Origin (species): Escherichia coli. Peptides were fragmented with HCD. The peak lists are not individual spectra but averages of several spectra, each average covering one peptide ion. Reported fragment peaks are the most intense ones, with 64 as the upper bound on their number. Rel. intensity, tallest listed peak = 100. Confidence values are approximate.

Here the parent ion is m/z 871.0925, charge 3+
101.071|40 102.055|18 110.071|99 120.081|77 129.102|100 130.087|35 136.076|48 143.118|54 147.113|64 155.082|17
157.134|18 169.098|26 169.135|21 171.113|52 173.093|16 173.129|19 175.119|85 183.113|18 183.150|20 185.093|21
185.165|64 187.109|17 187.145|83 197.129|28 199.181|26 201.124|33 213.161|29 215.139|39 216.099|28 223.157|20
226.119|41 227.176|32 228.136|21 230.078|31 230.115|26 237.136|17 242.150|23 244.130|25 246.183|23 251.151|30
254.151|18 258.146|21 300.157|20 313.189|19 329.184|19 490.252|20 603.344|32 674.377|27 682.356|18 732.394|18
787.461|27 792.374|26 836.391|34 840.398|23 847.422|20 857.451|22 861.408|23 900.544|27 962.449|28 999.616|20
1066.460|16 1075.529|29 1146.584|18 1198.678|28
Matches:
* DKPSYGMATDM[+15.9949]QGN[+0.9840]VVLLALDEVK | 0.80
* DKPSYGM[+15.9949]ATDMQGN[+0.9840]VVLLALDEVK | 0.10
The doubt is over which residue is modified.
Protein match: Periplasmic chaperone PpiD (ppiD, P0ADY1)
Position in protein: 553-576
Organism: Escherichia coli
Fragment matches (top candidate):
mz,ion
147.113,y1
246.183,y2
490.252,y4
603.344,y5
674.377,y6
787.461,y7
900.544,y8
999.616,y9
244.130,b2
1066.460,b10
129.102,y1-H2O
130.087,y1-NH3
226.119,b2-H2O
313.189,a3
300.157,internal-ALD
101.071,immonium Q
102.055,immonium E
136.076,immonium Y